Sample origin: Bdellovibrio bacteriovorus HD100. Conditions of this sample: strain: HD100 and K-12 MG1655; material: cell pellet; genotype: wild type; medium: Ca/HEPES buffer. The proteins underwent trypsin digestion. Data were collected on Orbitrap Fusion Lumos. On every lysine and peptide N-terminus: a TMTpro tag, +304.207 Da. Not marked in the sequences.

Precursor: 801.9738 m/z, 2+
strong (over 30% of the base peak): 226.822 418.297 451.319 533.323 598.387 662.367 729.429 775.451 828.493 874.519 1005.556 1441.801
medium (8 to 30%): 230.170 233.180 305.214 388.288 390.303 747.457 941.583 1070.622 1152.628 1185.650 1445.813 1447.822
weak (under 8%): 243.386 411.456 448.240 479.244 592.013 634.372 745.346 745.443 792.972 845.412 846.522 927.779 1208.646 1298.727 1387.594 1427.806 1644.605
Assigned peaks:
305.214: whole tag
390.303: a1
418.297: b1
451.319: y1
533.323: b2
598.387: y2
634.372: a3
662.367: b3
729.429: y3
747.457: a4
775.451: b4
792.972: parent-H2O++
828.493: y4
846.522: a5
874.519: b5
941.583: y5
1005.556: b6
1070.622: y6
1152.628: b7
1185.650: y7
Best candidate: IDEIVMFK
Probability correct: 99%
Precursor mass error: -1.1 ppm; Matched intensity: 64%; Cleavages seen: 7 of 7; Species: Bdellovibrio bacteriovorus; Observed mass: 1601.933 Da; Order not fixed by the main ion series: none